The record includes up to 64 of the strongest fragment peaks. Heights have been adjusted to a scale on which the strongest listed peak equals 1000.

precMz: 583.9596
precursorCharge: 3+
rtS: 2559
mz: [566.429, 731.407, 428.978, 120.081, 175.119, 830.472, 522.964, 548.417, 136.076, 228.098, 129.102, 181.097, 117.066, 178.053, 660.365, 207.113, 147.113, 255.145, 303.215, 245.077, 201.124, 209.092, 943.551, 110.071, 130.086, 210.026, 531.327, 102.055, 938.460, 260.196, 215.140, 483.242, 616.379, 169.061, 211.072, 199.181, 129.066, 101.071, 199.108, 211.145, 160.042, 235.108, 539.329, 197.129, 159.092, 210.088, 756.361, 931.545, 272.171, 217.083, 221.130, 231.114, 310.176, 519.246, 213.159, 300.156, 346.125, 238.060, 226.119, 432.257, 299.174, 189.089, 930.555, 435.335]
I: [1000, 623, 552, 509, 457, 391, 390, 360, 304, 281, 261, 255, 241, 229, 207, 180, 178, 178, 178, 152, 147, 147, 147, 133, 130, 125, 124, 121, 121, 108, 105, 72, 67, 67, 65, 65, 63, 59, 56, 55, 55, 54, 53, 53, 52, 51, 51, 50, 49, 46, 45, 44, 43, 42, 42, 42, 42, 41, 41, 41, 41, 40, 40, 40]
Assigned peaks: 175.119 -> y1 +R | 303.215 -> y2 +K | 432.257 -> y3 +E | 531.327 -> y4 +V | 660.365 -> y5 +E | 731.407 -> y6 +A | 830.472 -> y7 +V | 943.551 -> y8 +L | 228.098 -> b2 +[Acetyl]-GQ | 210.088 -> b2-H2O | 211.072 -> b2-NH3 | 300.156 -> int VAE | 346.125 -> int TDE | 101.071 -> Imm-Q | 102.055 -> Imm-E | 120.081 -> Imm-F
Possible identities:
1) [Acetyl]-GQFSTDELVAEVEKR, probability 0.99
Molecular formula: C75H120N20O28
Calculated mass: 1748.8581 Da
Precursor neutral mass: 1748.857 Da
Residues the ladder does not order: G1-Q2, F3-E7

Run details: The sample material stems from Homo sapiens. Sample details: material: ejaculated spermatozoa. Enzymatic digestion was performed using trypsin. Fragmentation used: HCD.